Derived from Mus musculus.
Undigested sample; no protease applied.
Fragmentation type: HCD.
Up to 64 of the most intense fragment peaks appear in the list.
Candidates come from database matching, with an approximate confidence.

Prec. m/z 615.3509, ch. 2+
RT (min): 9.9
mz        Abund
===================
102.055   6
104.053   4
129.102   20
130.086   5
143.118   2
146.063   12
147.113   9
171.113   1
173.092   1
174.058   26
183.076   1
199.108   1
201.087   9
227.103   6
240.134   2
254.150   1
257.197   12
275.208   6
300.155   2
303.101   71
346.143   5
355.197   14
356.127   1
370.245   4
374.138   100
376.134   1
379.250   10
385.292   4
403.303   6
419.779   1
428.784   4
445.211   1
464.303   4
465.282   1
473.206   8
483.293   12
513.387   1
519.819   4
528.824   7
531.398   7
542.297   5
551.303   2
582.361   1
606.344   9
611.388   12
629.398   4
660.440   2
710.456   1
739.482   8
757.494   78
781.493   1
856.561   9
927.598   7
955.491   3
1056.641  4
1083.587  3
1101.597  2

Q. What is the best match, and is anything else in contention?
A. (ac)-MEAVPEKKKK - confident, 99%

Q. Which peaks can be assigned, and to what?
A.
b3	374.138
y6	757.494
b2	303.101
b1	174.058
y1-H2O	129.102
internal PEK	355.197
a1	146.063
internal PEKKK	611.388
internal PEKK	483.293
y2-H2O	257.197
y6²⁺	379.250
p-H2O²⁺	606.344
y1	147.113
y7	856.561
internal EA	201.087
b4	473.206
y6-H2O	739.482
y9²⁺	528.824
y8	927.598
y4	531.398
y2	275.208
Imm-E	102.055
internal PE	227.103
y3	403.303
b9²⁺	542.297
y1-NH3	130.086
a3	346.143
y9-H2O²⁺	519.819
y8²⁺	464.303
y3-H2O	385.292
y6-H2O²⁺	370.245
y7²⁺	428.784
y9	1056.641
Imm-M	104.053
b9	1083.587
b8	955.491
internal AV-CO	143.118
internal EAV	300.155
y5	660.440
a4	445.211
internal EA-CO	173.092
internal EA-H2O	183.076
internal PE-CO	199.108
b3-H2O	356.127
internal AV	171.113
y4-H2O	513.387
y7-H2O²⁺	419.779

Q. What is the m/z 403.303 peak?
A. At m/z 403.303: y3, corresponding to the last 3 residues (KKK), charge 1+.